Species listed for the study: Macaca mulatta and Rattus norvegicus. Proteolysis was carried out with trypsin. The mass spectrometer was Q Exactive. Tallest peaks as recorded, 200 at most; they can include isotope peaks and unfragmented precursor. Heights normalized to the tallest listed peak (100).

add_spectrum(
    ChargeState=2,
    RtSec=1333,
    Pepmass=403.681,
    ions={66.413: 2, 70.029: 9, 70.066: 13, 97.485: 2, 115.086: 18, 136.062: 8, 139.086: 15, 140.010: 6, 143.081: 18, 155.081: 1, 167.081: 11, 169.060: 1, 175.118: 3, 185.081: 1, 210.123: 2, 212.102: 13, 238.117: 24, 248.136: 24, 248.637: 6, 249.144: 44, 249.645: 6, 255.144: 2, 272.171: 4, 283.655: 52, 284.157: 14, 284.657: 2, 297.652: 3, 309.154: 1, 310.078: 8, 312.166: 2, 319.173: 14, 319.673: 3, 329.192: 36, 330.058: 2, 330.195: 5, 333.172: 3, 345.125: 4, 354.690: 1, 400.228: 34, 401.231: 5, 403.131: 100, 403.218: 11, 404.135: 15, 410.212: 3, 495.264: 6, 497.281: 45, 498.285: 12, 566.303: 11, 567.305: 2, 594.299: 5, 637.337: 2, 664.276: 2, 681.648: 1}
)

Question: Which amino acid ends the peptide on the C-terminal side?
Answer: It is arginine (R).

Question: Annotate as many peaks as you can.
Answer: 175.118 = y1 +R, 272.171 = y2 +P, 329.192 = y3 +G, 400.228 = y4 +A, 497.281 = y5 +P, 249.144 = y5(2+), 664.276 = y6 +S(ph), 143.081 = b2 +AA, 310.078 = b3 +S(ph), 255.144 = y2-NH3, 312.166 = y3-NH3, 566.303 = y6-H3PO4, 283.655 = y6-H3PO4(2+), 637.337 = y7-H3PO4, 319.173 = y7-H3PO4(2+), 212.102 = b3-H3PO4, 309.154 = b4-H3PO4, 115.086 = a2, 354.690 = precursor-H3PO4(2+), 155.081 = int. GP, 70.066 = imm P, 249.645 = y5(2+) isotope, 284.157 = y6-H3PO4(2+) isotope, 284.657 = y6-H3PO4(2+) 2nd isotope, 319.673 = y7-H3PO4(2+) isotope, 330.195 = y3 isotope, 401.231 = y4 isotope, 498.285 = y5 isotope, 567.305 = y6-H3PO4 isotope

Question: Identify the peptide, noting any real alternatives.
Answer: AAS(ph)PAGPR (prob. 99%)

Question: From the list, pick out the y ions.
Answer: y1, y2, y3, y4, y5 and y6.